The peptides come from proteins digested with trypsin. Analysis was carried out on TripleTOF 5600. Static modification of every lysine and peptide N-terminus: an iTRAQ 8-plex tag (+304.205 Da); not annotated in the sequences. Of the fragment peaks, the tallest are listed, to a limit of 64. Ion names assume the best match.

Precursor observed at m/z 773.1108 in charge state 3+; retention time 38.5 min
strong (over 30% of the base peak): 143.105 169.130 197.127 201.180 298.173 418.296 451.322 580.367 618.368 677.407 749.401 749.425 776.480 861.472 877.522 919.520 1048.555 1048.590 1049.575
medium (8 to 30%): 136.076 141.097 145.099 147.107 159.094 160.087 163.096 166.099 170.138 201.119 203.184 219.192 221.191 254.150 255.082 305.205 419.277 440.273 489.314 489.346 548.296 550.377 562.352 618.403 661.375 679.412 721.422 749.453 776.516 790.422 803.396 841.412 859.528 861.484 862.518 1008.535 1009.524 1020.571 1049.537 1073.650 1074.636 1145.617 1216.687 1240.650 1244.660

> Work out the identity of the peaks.
y1 +K = 451.322, y2 +E = 580.367, y4 +PV = 776.480, y5 +T = 877.522, y7 +PV = 1073.650, b1 +I = 418.296, b3 +AE = 618.368, b4 +M = 749.425, b5 +L = 862.518, b6 +G = 919.520, b7 +E = 1048.555, b8 +P = 1145.617, y2-H2O = 562.352, y5-H2O = 859.528, a4 = 721.422, a7 = 1020.571, internal PVT = 298.173

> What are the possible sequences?
IAEMLGEPVPVTPVEK
Confidence in the match: 0.99

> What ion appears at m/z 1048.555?
The peak at m/z 1048.555 belongs to b7, i.e. the first 7 residues (IAEMLGE), charge 1+.